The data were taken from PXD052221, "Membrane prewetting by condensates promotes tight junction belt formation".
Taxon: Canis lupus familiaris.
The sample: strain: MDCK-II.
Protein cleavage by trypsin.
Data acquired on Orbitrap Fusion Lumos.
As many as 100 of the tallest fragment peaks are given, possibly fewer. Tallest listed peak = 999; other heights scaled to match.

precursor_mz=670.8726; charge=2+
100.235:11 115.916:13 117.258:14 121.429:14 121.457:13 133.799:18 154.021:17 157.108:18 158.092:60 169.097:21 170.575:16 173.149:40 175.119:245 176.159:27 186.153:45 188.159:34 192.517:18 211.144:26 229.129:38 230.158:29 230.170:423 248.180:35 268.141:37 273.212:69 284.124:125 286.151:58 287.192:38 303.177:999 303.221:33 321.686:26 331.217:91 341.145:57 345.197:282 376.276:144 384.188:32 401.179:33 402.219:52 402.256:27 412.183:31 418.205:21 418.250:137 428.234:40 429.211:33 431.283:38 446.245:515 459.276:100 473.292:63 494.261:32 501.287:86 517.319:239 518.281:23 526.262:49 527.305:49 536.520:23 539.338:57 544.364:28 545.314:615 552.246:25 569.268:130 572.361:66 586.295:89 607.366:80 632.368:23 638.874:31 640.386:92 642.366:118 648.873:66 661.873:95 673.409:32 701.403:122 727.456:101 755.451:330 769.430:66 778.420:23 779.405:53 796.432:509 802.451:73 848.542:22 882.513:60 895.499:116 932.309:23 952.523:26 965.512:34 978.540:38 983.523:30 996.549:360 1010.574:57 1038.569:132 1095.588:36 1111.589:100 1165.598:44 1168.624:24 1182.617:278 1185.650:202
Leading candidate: [TMT6plex]-DTVPLPADGAR
Match confidence: secure
Modifications: a TMT 6/10/11-plex tag on the N-terminus; Mass error: +0.6 ppm; Intensity explained: 68%; Backbone bonds with an ion: 9 of 10; Order not shown by the fragments: P6-A7
Fragment ions:
- y1-H2O, 157.108
- y1-NH3, 158.092
- int. PA, 169.097
- y1, 175.119
- int. PL, 211.144
- y2-NH3, 229.129
- cleaved tag, 230.170
- int. PAD, 284.124
- y3-NH3, 286.151
- y3, 303.177
- int. PADG, 341.145
- b1, 345.197
- y4-NH3, 401.179
- int. PADGA, 412.183
- y4, 418.205
- a2, 418.250
- b2-H2O, 428.234
- b2, 446.245
- int. PLPAD, 494.261
- a3, 517.319
- b3-H2O, 527.305
- b3, 545.314
- y6-NH3, 569.268
- y6, 586.295
- b4, 642.366
- precursor-H2O(2+), 661.873
- a5, 727.456
- b5, 755.451
- y8-H2O, 778.420
- y8-NH3, 779.405
- y8, 796.432
- y9, 895.499
- y10-H2O, 978.540
- y10, 996.549
- a8, 1010.574
- b8, 1038.569
- b9, 1095.588